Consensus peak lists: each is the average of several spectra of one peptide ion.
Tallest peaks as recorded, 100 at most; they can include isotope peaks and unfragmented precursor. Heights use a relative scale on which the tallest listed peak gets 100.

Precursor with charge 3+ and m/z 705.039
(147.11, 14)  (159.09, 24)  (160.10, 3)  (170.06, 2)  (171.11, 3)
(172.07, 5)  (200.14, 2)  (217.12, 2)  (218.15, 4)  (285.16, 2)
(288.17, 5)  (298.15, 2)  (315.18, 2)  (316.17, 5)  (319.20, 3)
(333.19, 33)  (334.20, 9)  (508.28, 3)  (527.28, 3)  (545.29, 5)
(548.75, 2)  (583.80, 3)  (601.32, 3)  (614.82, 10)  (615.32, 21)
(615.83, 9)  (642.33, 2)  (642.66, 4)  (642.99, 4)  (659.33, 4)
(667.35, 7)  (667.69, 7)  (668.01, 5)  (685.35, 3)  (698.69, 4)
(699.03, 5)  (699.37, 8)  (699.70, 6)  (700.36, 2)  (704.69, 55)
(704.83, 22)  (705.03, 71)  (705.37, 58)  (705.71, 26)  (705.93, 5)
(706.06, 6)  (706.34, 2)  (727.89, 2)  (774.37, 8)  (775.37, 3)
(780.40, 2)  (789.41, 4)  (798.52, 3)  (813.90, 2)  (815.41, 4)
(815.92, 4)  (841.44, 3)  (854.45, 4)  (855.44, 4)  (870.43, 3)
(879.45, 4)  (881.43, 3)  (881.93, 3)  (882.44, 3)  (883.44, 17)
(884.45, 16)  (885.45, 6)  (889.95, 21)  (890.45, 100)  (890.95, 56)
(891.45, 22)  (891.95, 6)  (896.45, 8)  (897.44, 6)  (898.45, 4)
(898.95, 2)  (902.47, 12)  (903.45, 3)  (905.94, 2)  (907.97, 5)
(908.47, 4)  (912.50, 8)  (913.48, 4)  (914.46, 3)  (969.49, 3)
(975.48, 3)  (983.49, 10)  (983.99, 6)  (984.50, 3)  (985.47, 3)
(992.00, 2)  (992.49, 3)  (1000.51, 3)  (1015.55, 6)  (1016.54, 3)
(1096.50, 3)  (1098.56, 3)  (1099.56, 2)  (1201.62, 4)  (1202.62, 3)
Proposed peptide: IGQGKANATAWLKDNPETAK
Assignment confidence: very high
Formula: C92H149N27O30 | Bond coverage: 15 of 19 | Protein's organism: Escherichia coli
Labelled peaks:
147.11 → y1
218.15 → y2
319.20 → y3
545.29 → y5
659.33 → y6
774.37 → y7
902.47 → y8
1015.55 → y9
508.28 → y9^2+
1201.62 → y10
601.32 → y10^2+
815.41 → y15^2+
879.45 → y16^2+
907.97 → y17^2+
1000.51 → y19^2+
667.35 → y19^3+
171.11 → b2
841.44 → b9
912.50 → b10
1098.56 → b11
727.89 → b14^2+
200.14 → y2-H2O
527.28 → y5-H2O
992.00 → y19-NH3^2+
975.48 → b19-NH3^2+
699.03 → precursor-H2O^3+
699.37 → precursor-NH3^3+
159.09 → imm W
160.10 → imm W isotope
667.69 → y19^3+ isotope
668.01 → y19^3+ 2nd isotope
699.70 → precursor-NH3^3+ isotope
775.37 → y7 isotope
815.92 → y15^2+ isotope
908.47 → y17^2+ isotope
992.49 → y19-NH3^2+ isotope
1016.54 → y9 isotope
1099.56 → b11 isotope
1202.62 → y10 isotope

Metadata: Sample origin: Escherichia coli. The spectra were recorded with HCD fragmentation.